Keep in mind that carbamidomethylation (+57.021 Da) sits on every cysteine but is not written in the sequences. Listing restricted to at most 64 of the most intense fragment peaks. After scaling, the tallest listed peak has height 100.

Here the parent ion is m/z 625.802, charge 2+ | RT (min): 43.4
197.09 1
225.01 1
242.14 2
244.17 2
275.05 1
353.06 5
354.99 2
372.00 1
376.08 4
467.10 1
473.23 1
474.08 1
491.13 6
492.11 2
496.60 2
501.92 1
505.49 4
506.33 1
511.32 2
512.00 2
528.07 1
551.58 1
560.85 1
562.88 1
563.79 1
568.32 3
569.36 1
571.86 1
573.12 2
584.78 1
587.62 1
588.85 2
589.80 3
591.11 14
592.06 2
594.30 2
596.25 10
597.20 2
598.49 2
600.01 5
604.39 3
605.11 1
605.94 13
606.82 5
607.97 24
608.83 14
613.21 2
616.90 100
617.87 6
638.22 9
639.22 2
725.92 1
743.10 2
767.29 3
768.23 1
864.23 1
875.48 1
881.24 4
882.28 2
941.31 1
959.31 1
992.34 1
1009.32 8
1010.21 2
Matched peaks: y3 376.08; y4 491.13; y5 638.22; y6 767.29; y7 881.24; y8 1009.32; b3-17 353.06; b5-17 596.25; parent-18^2 616.90; y4 13C 492.11; b5-17 13C 597.20; y5 13C 639.22; y6 13C 768.23; y7 13C 882.28; y8 13C 1010.21
Call: QIQNEFDTQK, 0.99
PTMs: none | Molecular formula: C53H83N15O20 | Monoisotopic mass: 1249.5939 Da | Intensity explained: 52% | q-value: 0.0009 | Protein: Uncharacterized protein (A0A220K8I3) | Residues: 232-241 | Stretches of unproven order: Q1-I2, T8-K10

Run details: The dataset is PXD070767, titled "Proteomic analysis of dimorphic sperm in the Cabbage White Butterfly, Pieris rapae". The sample was obtained from Pieris rapae rapae. Experimental condition: health: wild-caught adult male. Peptides were generated by digestion with trypsin. Setup: Orbitrap Fusion Lumos, CID. Fragments were measured at unit resolution, so match them within 0.5 m/z.